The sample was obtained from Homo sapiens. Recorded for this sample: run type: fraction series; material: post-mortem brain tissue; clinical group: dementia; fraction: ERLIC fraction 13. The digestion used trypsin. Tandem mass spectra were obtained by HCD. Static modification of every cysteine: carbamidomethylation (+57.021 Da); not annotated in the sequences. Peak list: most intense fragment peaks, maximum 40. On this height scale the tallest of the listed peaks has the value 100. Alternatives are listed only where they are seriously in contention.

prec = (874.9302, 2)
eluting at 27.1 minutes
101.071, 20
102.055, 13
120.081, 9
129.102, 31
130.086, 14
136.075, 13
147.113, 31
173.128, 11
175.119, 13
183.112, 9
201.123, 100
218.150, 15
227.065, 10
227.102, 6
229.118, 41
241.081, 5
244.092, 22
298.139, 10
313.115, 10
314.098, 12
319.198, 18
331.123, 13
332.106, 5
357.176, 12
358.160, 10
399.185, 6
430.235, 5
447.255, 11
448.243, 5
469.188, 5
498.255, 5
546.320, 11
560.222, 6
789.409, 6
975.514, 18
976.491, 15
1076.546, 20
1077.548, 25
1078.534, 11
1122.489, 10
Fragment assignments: 147.113 y1, 218.150 y2, 319.198 y3, 447.255 y4, 546.320 y5, 789.409 y7, 975.514 y9, 1076.546 y10, 229.118 b2, 358.160 b3, 560.222 b5, 129.102 y1-H2O, 130.086 y1-NH3, 430.235 y4-NH3, 201.123 a2, 244.092 internal-NE, 313.115 internal-SNE-H2O, 314.098 internal-Q(+0.98)DS-H2O, 331.123 internal-SNE, 332.106 internal-Q(+0.98)DS, 357.176 internal-EVQ, 101.071 imm. Q, 102.055 imm. E, 1077.548 y10 iso1
Top hit: DIQ(+0.98)DSLTVSNEVQTAK
Posterior probability: 98%
PTMs: deamidation on Q3 | Theoretical neutral mass: 1747.8476 Da | Precursor mass error: -1.0 ppm | Protein match: F-actin-capping protein subunit alpha-2 (CAPZA2, P47755) | Protein's organism: Homo sapiens | Precursor neutral mass: 1747.846 Da | Stretches of unproven order: D1-I2, D4-S5, V8-S9, N10-E11